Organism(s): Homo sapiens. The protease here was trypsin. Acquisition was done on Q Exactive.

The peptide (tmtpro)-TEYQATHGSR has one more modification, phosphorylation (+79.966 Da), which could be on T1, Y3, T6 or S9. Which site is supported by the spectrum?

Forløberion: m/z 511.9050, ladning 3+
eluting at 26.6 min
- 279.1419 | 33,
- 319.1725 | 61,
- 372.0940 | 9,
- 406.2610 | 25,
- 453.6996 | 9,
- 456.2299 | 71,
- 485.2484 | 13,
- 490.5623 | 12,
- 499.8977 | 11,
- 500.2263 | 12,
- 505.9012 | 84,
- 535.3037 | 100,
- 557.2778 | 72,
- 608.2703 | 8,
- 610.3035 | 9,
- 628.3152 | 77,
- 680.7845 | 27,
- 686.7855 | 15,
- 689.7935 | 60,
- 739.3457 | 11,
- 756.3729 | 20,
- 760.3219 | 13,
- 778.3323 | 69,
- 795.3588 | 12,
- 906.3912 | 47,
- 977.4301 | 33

When tested against b1 at 406.2610 and b2 at 535.3037, the placement at Y3 holds and the placement at T1 does not. The signal assigned to y5 at 557.2778, y6 at 628.3152 and b3 at 778.3323 is compatible with Y3 and not with T6. The ion evidence from y4 at 456.2299, y5 at 557.2778 and y6 at 628.3152 matches a modified Y3 and not a modification on S9. Assigned site Y3: (tmtpro)-TEY(ph)QATHGSR.

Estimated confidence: 99%
Annotated peaks: y5++ 279.1419; y3 319.1725; Y(ph)Q internal 372.0940; b1 406.2610; y4 456.2299; precursor-H2O+++ 505.9012; b2 535.3037; y5 557.2778; b7++ 608.2703; y6-H2O 610.3035; y6 628.3152; y7-NH3 739.3457; y7 756.3729; b3-H2O 760.3219; b3 778.3323; b4 906.3912; b5 977.4301